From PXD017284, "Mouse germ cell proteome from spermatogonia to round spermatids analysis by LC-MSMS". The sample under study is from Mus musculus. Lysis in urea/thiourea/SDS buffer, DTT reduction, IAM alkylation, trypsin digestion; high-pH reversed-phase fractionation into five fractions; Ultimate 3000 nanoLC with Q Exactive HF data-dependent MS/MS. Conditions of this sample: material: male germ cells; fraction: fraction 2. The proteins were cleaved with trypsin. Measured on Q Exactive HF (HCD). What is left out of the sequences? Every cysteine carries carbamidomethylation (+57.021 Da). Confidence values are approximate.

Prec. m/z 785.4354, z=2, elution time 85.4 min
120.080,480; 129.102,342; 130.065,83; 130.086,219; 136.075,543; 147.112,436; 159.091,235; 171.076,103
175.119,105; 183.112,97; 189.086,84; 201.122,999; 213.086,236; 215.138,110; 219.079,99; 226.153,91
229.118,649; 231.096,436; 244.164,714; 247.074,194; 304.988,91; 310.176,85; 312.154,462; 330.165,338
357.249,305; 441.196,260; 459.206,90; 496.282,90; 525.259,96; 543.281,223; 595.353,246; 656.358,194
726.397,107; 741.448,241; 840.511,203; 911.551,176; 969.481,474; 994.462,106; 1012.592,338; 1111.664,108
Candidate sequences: {"DITEVTAVAEAILPK": "99%"}
PTMs: none
Calculated mass: 1568.8661 Da
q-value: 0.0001
Taxon: Mus musculus
Measured neutral mass: 1568.856 Da
Residues whose order the peaks leave open: D1-I2, A9-I12
Ions assigned:
mz,ion
129.10,y1-18
130.09,y1-17
147.11,y1
201.12,a2
213.09,int(TE-18)
215.14,int(IT)
226.15,y2-18
229.12,b2
231.10,int(TE)
244.16,y2
312.15,b3-18
330.17,b3
357.25,y3
441.20,b4-18
459.21,b4
741.45,y7
840.51,y8
911.55,y9
1012.59,y10
1111.66,y11